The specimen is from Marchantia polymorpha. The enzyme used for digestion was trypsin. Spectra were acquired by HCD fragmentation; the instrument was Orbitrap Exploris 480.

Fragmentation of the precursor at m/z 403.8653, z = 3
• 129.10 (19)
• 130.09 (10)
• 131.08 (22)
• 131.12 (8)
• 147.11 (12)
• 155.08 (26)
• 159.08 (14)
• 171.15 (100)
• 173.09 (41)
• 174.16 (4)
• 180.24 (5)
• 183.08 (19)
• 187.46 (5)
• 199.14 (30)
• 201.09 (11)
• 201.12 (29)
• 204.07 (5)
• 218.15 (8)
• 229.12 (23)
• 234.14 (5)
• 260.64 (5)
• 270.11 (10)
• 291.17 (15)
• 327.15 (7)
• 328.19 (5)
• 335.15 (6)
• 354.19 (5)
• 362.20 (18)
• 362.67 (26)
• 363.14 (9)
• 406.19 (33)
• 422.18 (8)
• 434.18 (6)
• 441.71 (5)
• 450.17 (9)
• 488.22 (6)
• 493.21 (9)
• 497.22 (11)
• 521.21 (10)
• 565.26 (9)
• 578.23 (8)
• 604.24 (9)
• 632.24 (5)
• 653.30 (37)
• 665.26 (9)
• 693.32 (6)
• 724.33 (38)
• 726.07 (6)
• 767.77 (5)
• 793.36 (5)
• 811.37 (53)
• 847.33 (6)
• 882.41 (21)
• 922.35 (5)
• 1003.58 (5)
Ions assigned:
171.15,a2
811.37,y9
173.09,y4-NH3 2+
724.33,y8
653.30,y7
406.19,y9 2+
199.14,b2
201.12,int(VE-CO)
362.67,y8 2+
229.12,int(VE)
131.08,int(AS-CO)
882.41,y10
129.10,y1-H2O
183.08,int(EA-H2O)
362.20,y4
291.17,y3
159.08,int(AS)
147.11,y1
201.09,int(EA)
497.22,y11-H2O 2+
130.09,y1-NH3
363.14,int(AN(-17.03)GH)
327.15,y7 2+
693.32,b8-H2O
234.14,y2
328.19,b3
441.71,y10 2+
793.36,y9-H2O
Leading candidate: VVEASAN(-17.03)GHAGSK
Certainty: 70%
Alternative assignments: n/a
Measured neutral mass: 1208.574 Da